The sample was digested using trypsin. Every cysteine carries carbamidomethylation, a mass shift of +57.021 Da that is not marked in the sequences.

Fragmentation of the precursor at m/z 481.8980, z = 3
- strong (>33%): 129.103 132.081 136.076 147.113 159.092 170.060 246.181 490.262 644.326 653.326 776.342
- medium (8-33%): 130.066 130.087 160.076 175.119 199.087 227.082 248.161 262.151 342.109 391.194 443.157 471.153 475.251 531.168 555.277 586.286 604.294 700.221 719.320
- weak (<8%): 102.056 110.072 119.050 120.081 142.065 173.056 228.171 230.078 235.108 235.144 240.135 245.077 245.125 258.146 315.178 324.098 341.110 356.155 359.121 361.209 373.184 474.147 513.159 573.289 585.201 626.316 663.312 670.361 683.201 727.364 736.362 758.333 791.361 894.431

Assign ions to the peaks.
102.056 = imm E, 136.076 = imm Y, 175.119 = y1, 240.135 = b2-H2O, 245.125 = y2-NH3, 258.146 = b2, 262.151 = y2, 373.184 = y3-H2O, 391.194 = y3, 490.262 = y4, 555.277 = b5-H2O, 573.289 = b5, 626.316 = b6-H2O, 644.326 = b6, 653.326 = y5, 727.364 = b7-CH4SO, 736.362 = y6-CH4SO, 791.361 = b7, 894.431 = y8-CH4SO

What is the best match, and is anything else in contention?
KEEVSAM(ox)YVESR
Match probability: 99%
Probable second peptide in the scan: WGDENDVK (2+), giving 147.113 = y1, 246.181 = y2, 361.209 = y3, 475.251 = y4, 604.294 = y5, 719.320 = y6, 776.342 = y7